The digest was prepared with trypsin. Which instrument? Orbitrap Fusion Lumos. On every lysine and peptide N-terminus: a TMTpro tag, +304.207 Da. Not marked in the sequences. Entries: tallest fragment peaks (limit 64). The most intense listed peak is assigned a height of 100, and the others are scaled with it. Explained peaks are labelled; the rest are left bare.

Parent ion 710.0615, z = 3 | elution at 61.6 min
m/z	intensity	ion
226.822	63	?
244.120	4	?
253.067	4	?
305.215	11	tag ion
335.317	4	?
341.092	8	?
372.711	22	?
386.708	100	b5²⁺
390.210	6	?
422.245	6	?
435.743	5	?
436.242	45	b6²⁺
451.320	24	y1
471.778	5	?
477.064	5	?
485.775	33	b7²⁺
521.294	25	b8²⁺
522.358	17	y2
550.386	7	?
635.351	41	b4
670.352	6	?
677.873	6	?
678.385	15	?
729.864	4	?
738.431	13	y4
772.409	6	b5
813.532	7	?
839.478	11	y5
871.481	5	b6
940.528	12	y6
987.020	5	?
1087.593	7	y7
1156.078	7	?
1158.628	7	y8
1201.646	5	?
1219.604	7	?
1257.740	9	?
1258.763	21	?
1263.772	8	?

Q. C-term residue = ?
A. Residue: lysine (K).

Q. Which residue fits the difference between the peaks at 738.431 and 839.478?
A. The spacing of 101.047 matches threonine (T), whose residue mass is 101.048.

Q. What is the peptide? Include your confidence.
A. AMGAHVVAFTTSEAK - 99%

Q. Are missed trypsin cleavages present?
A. No missed cleavages.

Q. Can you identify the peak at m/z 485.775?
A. Identity of m/z 485.775: b7²⁺ - the first 7 residues (AMGAHVV), charge 2+.